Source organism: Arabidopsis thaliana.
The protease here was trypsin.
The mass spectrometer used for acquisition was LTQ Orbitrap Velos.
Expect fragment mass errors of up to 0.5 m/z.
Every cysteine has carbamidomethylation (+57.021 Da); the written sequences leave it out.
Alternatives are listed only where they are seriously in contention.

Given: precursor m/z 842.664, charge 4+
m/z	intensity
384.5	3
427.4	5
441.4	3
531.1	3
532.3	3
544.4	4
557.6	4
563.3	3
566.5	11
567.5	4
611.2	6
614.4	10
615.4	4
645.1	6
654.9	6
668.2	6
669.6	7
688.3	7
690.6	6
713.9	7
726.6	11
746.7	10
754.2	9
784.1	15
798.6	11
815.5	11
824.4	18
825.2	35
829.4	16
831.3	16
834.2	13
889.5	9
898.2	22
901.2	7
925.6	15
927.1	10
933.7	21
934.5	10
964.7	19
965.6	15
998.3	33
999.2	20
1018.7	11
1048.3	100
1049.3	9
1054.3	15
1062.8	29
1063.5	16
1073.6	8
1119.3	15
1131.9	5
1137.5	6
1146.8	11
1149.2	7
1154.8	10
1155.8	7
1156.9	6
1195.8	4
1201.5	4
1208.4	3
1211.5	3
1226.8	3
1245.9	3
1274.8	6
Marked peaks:
566.5  b10²⁺
611.2  y4
726.6  y11²⁺ or y5
746.7  y18³⁺
784.1  y12²⁺
815.5  b7-H2O
898.2  y14²⁺
927.1  y23³⁺
933.7  y15²⁺
964.7  y24³⁺
998.3  y16²⁺
1048.3  y26³⁺
1062.8  y17²⁺
1119.3  y18²⁺
1154.8  y19²⁺
Plausible peptides:
  [Acetyl]-LASYLDKVQALEEANNDLENKIQDWYDK: 75%
  something else: 25%
Neutral mass: 3366.627 Da